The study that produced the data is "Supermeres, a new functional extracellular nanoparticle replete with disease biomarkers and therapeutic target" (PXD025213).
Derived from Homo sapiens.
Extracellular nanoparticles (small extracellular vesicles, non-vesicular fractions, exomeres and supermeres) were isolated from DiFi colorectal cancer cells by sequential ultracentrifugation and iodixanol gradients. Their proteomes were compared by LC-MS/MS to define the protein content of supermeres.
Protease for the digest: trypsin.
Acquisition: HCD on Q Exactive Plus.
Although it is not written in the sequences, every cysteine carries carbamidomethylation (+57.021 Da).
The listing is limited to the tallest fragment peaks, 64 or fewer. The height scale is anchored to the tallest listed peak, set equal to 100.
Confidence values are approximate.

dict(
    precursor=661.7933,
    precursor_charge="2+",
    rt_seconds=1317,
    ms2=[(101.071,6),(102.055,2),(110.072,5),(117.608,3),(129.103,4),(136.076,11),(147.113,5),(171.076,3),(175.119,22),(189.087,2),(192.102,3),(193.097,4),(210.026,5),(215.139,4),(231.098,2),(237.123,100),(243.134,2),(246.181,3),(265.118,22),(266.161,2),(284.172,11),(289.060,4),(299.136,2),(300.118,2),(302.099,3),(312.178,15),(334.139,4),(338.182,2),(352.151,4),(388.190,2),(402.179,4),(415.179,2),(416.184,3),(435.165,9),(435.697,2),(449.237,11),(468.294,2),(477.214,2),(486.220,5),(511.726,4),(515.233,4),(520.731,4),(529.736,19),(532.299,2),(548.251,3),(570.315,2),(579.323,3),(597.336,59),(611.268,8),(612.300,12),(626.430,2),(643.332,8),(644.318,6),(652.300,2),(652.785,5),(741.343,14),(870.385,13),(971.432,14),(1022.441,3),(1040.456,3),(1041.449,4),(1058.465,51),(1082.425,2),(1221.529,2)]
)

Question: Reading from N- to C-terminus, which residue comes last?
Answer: R, that is, arginine.

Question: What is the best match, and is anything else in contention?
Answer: TYSTEEYHHR
Certainty: 0.99

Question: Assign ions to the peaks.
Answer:
102.055,imm(E)
110.072,imm(H)
136.076,imm(Y)
171.076,int. ST-18
175.119,y_1
189.087,int. ST
231.098,int. TE
237.123,a_2
265.118,b_2
312.178,y_2
334.139,b_3-18
352.151,b_3
435.697,y_6^2
449.237,y_3
477.214,y_7-18^2
486.220,y_7^2
520.731,y_8-18^2
529.736,y_8^2
611.268,y_9^2
612.300,y_4
652.785,prec-18^2
741.343,y_5
870.385,y_6
971.432,y_7
1040.456,y_8-18
1058.465,y_8
1221.529,y_9

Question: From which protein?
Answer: Pro-cathepsin H (CTSH, P09668), residues 45 to 54.

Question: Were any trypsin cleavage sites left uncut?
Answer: No.